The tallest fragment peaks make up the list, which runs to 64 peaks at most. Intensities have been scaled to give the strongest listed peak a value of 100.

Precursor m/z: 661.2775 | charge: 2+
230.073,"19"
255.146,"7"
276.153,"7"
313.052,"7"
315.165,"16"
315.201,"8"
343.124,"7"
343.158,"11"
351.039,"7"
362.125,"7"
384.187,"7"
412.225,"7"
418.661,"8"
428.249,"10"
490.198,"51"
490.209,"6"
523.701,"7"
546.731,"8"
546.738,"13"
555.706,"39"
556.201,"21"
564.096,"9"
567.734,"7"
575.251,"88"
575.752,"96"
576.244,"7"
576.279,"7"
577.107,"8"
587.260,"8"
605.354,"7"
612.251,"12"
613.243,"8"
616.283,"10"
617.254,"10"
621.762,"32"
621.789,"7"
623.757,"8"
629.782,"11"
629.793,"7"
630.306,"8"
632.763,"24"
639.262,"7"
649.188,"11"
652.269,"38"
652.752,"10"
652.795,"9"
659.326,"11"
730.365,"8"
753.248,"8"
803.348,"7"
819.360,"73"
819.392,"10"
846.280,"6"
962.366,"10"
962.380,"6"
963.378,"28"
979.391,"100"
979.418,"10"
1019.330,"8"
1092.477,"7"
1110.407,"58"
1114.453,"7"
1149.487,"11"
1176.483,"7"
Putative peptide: GDGLC(+57.02)C(+57.02)Y(+79.97)LKR
Confidence: almost certain
Modifications: carbamidomethylation on C5, carbamidomethylation on C6 and phosphorylation on Y7 | Error: +3.7 ppm | Explained intensity: 55% | Protein: 17S U2 SnRNP complex component HTATSF1 (HTATSF1, O43719) | Position in protein: 182-191 | Organism: Homo sapiens | Precursor neutral mass: 1320.540 Da
Fragment matches: 659.33 [y4] | 819.36 [y5] | 979.39 [y6] | 490.20 [y6^2] | 1092.48 [y7] | 546.74 [y7^2] | 1149.49 [y8] | 575.25 [y8^2] | 632.76 [y9^2] | 230.07 [b3] | 343.16 [b4] | 1019.33 [b8] | 962.37 [y6-17] | 623.76 [y9-18^2] | 315.17 [a4] | 652.27 [precursor-18^2] | 652.75 [precursor-17^2] | 564.10 [int(C(+57.02)C(+57.02)Y(+79.97))] | 575.75 [y8^2 iso1]

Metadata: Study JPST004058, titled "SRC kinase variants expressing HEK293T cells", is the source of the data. Biological source: Homo sapiens. The sample: strain: HEK293T; material: cell lysate; extract: TiO2 phosphopeptide enrichment. Peptides were produced with trypsin as the protease.